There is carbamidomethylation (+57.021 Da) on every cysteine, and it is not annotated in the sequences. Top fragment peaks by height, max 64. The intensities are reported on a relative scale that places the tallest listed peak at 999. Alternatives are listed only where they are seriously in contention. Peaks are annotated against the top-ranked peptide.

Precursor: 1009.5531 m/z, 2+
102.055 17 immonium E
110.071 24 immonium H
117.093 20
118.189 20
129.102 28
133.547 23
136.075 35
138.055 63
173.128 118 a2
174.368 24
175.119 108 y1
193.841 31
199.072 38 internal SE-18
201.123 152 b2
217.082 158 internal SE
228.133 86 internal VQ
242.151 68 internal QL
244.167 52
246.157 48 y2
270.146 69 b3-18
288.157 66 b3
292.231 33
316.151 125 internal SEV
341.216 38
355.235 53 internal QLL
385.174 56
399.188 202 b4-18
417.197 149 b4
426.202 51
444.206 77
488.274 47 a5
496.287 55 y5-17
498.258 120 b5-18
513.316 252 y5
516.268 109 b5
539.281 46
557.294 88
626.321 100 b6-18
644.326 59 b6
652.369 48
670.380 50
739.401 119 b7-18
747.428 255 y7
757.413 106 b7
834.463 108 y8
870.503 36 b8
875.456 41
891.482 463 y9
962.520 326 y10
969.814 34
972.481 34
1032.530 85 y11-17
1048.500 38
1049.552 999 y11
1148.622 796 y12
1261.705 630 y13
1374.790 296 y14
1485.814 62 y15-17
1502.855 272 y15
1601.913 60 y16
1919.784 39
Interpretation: SISEVQLLVSAGSPHPAVAR
Certainty: almost certain
Mods: none; Molecular formula: C88H148N26O28; Calculated mass: 2017.0956 Da; Share of listed intensity explained: 88%; Cleavages seen: 15 of 19; Species: Zalophus californianus

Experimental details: Organism of origin: Zalophus californianus. Experimental condition: material: plasma, undepleted. Enzyme used for proteolysis: trypsin. Instrument | Orbitrap Fusion Lumos.